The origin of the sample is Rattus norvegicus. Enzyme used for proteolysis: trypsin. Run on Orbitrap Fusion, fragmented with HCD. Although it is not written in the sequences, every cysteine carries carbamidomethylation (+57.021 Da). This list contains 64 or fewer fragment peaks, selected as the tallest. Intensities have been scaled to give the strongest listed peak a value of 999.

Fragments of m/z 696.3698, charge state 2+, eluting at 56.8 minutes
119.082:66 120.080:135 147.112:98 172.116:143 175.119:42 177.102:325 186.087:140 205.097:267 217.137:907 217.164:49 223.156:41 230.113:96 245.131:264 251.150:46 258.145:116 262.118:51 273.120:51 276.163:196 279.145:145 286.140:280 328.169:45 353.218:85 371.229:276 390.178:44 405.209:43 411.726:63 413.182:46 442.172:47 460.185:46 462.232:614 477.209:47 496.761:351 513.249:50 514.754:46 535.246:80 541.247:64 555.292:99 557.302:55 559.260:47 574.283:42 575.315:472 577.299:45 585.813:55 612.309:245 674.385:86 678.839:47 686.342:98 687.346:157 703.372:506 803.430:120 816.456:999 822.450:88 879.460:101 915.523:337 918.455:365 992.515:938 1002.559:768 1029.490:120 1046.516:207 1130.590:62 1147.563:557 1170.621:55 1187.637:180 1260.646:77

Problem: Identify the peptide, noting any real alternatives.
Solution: GFGQSVIQLGETR
ID confidence: 99%

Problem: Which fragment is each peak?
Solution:
y1 +R 175.119
y3 +ET 405.209
y4 +G 462.232
y5 +L 575.315
y6 +Q 703.372
y7 +I 816.456
y8 +V 915.523
y9 +S 1002.559
y11 +GQ 1187.637
b2 +GF 205.097
b3 +G 262.118
b4 +Q 390.178
b5 +S 477.209
y5-H2O 557.302
y6-NH3 686.342
y11-NH3 1170.621
y11-NH3^2 585.813
b5-NH3 460.185
a2 177.102
internal GQ 186.087
internal GQS 273.120
imm F 120.080

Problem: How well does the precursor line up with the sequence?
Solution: The error is +3.3 ppm relative to the theoretical m/z of 696.3675.

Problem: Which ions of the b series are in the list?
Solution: b2, b3, b4 and b5.